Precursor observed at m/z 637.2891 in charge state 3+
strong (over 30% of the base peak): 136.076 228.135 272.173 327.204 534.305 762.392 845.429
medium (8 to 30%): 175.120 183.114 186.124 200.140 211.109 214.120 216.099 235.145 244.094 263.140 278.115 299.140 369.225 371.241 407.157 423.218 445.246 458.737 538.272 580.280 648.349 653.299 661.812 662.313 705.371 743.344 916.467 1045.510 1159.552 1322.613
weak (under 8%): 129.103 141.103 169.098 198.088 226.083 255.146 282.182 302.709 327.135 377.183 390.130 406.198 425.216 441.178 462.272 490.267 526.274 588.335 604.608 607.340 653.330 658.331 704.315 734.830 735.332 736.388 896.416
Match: INVYYNEAT(+79.97)GGNYVPR
Confidence in the match: almost certain, 99%
PTMs: phosphorylation on T9
Elemental formula: C82H121N22O29P
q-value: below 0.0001
Organism: Homo sapiens
Order taken from the database: I1-N2, N6-E7, A8-T9
Peak labels:
228.135 b2
272.173 y2
136.076 imm(Y)
845.429 y8-H3PO4
762.392 y7
534.305 y4
327.204 b3
371.241 y3
916.467 y9-H3PO4
648.349 y5
580.280 y11-H3PO4++
705.371 y6
423.218 y8-H3PO4++
1159.552 y11-H3PO4
211.109 b2-NH3
299.140 int. YY-CO
244.094 int. NE
662.313 y12-H3PO4++ 13C
278.115 int. YN
458.737 y9-H3PO4++
214.120 int. NV
661.812 y12-H3PO4++
186.124 y3++
235.145 int. VY-CO
743.344 y13-H3PO4++
175.120 y1
1045.510 y10-H3PO4
407.157 int. YNE
200.140 a2
216.099 int. NE-CO
1322.613 y12-H3PO4
263.140 int. VY
490.267 b4
327.135 int. YY
896.416 b7
377.183 int. NVY
255.146 y2-NH3
441.178 int. YYN
653.330 b5
226.083 int. NE-H2O
462.272 a4

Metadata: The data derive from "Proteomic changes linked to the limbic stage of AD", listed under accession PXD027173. Taxon: Homo sapiens. The sample: material: brain tissue, perirhinal cortex; clinical group: Alzheimer's disease (Braak stage III-IV); extract: Fe(III)-IMAC phosphopeptide enrichment. Protease used: trypsin. Instrument = Q Exactive HF; fragmentation = HCD.